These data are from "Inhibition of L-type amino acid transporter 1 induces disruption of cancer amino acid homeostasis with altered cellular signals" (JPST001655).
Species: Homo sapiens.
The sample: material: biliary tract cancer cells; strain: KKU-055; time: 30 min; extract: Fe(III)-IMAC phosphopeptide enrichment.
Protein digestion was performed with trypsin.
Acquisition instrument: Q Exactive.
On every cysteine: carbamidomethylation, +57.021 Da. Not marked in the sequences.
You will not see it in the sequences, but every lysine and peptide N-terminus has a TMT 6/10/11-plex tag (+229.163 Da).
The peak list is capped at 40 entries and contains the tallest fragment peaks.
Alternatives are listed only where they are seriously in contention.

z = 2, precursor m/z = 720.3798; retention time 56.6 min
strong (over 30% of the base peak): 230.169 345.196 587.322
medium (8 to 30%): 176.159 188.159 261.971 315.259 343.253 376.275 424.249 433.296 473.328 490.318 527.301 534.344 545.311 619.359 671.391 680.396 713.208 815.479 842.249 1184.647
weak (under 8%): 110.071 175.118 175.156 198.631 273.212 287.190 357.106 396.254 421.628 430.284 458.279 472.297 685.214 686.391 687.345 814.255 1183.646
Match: DLS[Phospho]PVENK (confidence 0.99)
Modified residues: phosphorylation on S3 | Theoretical neutral mass: 1438.7475 Da | Precursor error: -1.7 ppm | Explained intensity: 46% | Organism: Homo sapiens | Specificity: one end was not made by the enzyme | Order taken from the database: P4-V5
Ion assignments:
376.275 y_1
490.318 y_2
619.359 y_3
815.479 y_5
345.196 b_1
458.279 b_2
527.301 b_3-H3PO4
430.284 a_2
671.391 precursor-H3PO4^2
230.169 tag ion